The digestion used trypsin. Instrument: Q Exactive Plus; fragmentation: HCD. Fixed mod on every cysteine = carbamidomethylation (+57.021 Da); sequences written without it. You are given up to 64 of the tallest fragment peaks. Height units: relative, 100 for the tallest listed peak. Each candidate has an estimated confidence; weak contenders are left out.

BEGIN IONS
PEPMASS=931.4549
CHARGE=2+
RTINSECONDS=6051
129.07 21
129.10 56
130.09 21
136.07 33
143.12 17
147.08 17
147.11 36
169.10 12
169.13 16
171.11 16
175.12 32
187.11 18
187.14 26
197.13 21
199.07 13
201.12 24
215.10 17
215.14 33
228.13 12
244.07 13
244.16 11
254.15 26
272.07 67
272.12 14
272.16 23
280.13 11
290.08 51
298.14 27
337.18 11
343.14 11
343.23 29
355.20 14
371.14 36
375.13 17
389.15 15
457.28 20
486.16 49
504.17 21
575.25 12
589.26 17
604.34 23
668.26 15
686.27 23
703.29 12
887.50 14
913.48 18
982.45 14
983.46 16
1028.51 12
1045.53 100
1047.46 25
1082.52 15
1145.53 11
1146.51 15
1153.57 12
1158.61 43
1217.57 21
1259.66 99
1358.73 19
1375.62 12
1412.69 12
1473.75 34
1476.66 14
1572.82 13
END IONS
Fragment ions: 147.11 (y1); 343.23 (y3); 457.28 (y4); 604.34 (y5); 1045.53 (y9); 1158.61 (y10); 1259.66 (y11); 1358.73 (y12); 1473.75 (y13); 1572.82 (y14); 290.08 (b2); 389.15 (b3); 504.17 (b4); 129.10 (y1-H2O); 130.09 (y1-NH3); 913.48 (y8-H2O); 1028.51 (y9-NH3); 272.07 (b2-H2O); 371.14 (b3-H2O); 486.16 (b4-H2O); 686.27 (b6-H2O); 169.13 (internal-PV-CO); 187.11 (internal-VN[Deamidated]-CO); 187.14 (internal-TI-CO); 197.13 (internal-PV); 201.12 (internal-VT); 215.10 (internal-VN[Deamidated]); 215.14 (internal-TI); 228.13 (internal-IN); 375.13 (internal-CVN[Deamidated]); 589.26 (internal-PTQ[Deamidated]FN)
Suggested sequence: ECVN[Deamidated]VTINPTQ[Deamidated]FNPVK 80% / ECVN[Deamidated]VTIN[Deamidated]PTQFNPVK 20%